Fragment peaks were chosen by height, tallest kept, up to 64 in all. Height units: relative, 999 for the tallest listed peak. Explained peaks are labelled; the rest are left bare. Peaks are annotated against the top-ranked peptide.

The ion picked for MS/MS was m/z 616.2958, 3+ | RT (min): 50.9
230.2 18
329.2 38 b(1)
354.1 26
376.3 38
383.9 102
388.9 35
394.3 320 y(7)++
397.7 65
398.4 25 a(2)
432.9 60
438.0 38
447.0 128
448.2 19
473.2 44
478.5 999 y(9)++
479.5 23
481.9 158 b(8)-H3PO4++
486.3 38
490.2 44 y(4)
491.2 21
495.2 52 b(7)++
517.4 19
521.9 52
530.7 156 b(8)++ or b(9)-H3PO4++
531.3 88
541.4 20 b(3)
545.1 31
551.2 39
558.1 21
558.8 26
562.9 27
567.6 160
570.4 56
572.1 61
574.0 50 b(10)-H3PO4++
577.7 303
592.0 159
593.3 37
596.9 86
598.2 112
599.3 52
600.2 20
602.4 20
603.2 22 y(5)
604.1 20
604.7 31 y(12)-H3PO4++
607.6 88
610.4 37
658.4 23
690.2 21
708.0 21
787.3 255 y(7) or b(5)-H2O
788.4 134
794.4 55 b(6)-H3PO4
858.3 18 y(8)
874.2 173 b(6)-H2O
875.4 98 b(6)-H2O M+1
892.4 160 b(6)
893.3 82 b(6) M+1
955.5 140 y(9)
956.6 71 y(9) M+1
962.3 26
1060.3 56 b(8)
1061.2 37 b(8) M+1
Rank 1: (+229.16)-VPDS(+79.97)PSPAPSLEEGR [high, 99%]
Precursor error: -3.1 ppm; Share of listed intensity explained: 56%; Backbone bonds with an ion: 7 of 14; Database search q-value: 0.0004; Order not shown by the fragments: P2-D3, S4-S6, P9-S10, E12-R15

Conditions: Sample: Homo sapiens. Conditions of this sample: strain: HEK293T; material: cells; extract: phosphopeptide enrichment (Fe-NTA); fraction: 3. The proteins were cleaved with trypsin. Mass spectrometer Orbitrap Fusion Lumos, fragmentation CID. Fragment tolerance: 0.5 m/z.